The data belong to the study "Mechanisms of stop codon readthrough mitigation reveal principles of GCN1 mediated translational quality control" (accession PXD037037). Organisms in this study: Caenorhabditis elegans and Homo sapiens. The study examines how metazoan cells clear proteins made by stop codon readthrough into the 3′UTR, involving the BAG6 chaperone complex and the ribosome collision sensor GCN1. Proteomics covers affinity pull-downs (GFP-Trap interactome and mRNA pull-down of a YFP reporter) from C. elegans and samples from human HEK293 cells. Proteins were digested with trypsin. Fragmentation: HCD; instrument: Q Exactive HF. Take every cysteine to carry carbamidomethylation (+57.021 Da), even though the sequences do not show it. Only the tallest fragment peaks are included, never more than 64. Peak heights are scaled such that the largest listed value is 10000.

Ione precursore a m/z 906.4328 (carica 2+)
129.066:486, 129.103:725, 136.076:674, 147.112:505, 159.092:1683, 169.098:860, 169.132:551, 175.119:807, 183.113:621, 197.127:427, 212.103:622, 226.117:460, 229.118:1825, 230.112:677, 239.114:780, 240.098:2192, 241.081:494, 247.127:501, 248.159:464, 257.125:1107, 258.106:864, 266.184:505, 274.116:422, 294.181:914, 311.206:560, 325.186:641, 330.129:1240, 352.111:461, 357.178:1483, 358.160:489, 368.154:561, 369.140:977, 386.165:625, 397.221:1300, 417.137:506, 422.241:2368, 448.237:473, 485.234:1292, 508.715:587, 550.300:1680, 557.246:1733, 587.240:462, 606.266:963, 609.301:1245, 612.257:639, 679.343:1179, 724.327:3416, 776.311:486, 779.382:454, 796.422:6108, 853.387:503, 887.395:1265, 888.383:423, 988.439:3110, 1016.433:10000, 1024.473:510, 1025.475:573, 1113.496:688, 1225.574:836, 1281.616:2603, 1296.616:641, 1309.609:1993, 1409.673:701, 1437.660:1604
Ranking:
* [+26.0157]-VDRPDDYEPPVQQEV	85%
Mods: an acetaldehyde adduct on the N-terminus
Mass error: +7.6 ppm
Explained intensity: 69%
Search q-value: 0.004
From protein: Small ribosomal subunit protein eS1 (rps-3A, P48154)
Position in protein: 243-257
Species: Caenorhabditis elegans
Identified fragments: [(136.076, "immonium Y"), (169.132, "int. PV-CO"), (197.127, "int. PV"), (229.118, "y2-H2O+"), (247.127, "y2+"), (257.125, "int. QQ"), (294.181, "int. PPV"), (325.186, "int. PVQ"), (357.178, "y3-H2O+"), (358.160, "y3-NH3+"), (368.154, "int. QQE-H2O"), (386.165, "int. QQE"), (397.221, "b3+"), (422.241, "int. PPVQ"), (485.234, "y4-H2O+"), (508.715, "b8++"), (550.300, "int. PPVQQ"), (557.246, "b9++"), (609.301, "b5+"), (679.343, "int. PPVQQE"), (724.327, "b6+"), (796.422, "y7+"), (887.395, "b7+"), (988.439, "a8+"), (1016.433, "b8+"), (1113.496, "b9+"), (1281.616, "a11+"), (1309.609, "b11+"), (1409.673, "a12+"), (1437.660, "b12+")]